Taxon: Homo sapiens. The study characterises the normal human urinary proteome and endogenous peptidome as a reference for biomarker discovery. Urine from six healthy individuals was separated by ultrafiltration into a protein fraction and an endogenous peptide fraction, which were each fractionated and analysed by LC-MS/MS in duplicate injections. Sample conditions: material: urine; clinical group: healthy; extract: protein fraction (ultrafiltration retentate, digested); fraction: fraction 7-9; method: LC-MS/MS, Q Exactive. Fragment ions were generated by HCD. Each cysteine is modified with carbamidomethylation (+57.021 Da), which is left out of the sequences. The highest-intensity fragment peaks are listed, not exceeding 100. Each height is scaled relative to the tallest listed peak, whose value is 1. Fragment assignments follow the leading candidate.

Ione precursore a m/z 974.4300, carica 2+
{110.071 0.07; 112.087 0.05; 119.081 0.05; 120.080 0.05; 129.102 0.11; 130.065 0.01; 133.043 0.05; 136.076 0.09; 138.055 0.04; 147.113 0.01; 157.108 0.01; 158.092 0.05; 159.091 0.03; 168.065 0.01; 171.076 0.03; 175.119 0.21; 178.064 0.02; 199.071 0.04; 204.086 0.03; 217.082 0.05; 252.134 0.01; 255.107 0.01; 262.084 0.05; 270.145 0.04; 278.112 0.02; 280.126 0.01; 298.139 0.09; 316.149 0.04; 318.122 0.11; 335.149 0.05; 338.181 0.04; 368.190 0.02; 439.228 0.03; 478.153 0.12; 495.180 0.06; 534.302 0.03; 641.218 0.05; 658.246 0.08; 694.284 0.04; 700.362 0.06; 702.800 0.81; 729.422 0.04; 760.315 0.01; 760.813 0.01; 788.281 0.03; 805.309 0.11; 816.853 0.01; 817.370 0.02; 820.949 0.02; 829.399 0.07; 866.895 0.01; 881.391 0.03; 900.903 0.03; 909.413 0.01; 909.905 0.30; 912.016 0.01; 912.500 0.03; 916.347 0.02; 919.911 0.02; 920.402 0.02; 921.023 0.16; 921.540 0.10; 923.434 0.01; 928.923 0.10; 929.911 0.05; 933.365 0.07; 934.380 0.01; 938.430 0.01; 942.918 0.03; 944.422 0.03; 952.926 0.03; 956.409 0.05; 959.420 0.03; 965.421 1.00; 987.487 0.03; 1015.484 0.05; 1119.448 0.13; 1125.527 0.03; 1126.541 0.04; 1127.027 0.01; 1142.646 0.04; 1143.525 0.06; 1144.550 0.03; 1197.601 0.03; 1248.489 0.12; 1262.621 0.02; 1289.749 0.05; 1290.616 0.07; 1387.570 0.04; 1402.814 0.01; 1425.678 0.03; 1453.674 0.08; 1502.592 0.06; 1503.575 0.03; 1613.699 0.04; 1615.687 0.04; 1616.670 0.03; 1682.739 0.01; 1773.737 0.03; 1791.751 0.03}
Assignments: y1+ +R at 175.12; y2+ +C at 335.15; y3+ +C at 495.18; y4+ +Y at 658.25; y5+ +F at 805.31; y6+ +Q at 933.37; y7+ +W at 1119.45; y8+ +E at 1248.49; y9++ +R at 702.80; y10++ +D at 760.32; y11++ +L at 816.85; y13++ +SV at 909.91; b2+ +ES at 217.08; b3+ +V at 316.15; b6+ +LDR at 700.36; b7+ +E at 829.40; b8+ +W at 1015.48; b10+ +QF at 1290.62; b11+ +Y at 1453.67; b12+ +C at 1613.70; b13+ +C at 1773.74; y1-H2O+ at 157.11; y1-NH3+ at 158.09; y2-NH3+ at 318.12; y3-NH3+ at 478.15; y4-NH3+ at 641.22; y5-NH3+ at 788.28; y6-NH3+ at 916.35; y9-NH3+ at 1387.57; y9-NH3++ at 694.28; y10-NH3+ at 1502.59; y11-NH3+ at 1615.69; y13-H2O++ at 900.90; b2-H2O+ at 199.07; b3-H2O+ at 298.14; b9-H2O+ at 1125.53; a8+ at 987.49; a10+ at 1262.62; a11+ at 1425.68; precursor-H2O++ at 965.42; imm R-NH3 at 112.09; imm F at 120.08; imm C(cam) at 133.04; imm Y at 136.08; imm W at 159.09; y10++ M+1 at 760.81
Top candidate: ESVLDREWQFYCCR
Reliability: firm, 99%
Mods: only the fixed ones | Elemental formula: C84H122N24O26S2 | Source protein: Dermatopontin (DPT, Q07507) | Protein positions: 121-134 | Measured neutral mass: 1946.845 Da | Order not fixed by the main ion series: none